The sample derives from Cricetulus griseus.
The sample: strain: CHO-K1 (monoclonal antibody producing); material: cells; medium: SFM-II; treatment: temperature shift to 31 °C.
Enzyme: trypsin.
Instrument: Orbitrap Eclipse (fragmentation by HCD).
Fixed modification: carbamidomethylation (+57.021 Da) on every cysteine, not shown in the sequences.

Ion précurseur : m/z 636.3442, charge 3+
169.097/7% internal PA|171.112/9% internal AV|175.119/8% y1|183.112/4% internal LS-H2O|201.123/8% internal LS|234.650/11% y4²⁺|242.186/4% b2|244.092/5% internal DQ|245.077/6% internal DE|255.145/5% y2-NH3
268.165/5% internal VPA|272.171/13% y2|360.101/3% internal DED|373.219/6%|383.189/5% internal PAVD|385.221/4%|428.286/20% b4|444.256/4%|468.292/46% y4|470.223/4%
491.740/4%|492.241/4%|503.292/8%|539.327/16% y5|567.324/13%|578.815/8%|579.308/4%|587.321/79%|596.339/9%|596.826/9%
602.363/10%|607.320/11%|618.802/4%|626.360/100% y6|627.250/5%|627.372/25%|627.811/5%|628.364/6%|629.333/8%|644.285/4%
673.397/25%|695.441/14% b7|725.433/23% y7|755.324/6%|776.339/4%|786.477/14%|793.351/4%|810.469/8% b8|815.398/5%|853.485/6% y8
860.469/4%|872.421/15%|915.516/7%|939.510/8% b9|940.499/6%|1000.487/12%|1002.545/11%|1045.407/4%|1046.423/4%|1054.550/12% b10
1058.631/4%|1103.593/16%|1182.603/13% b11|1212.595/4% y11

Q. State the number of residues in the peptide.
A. 18 residues.

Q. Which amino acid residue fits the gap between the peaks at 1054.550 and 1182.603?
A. Taking the difference yields 128.053, in agreement with glutamine (Q), residue mass 128.059.

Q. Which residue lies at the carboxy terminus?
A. Arginine, written R.

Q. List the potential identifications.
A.
* KLSVPAVDEDQVSAPVPR | 0.99
Probable second peptide in the scan: EVYMGNVIQGGEGQAPTR (3+, m/z 635.97): y3 at 373.219, y4 at 444.256, y6 at 629.333, b7 at 793.351, y8 at 815.398, y9 at 872.421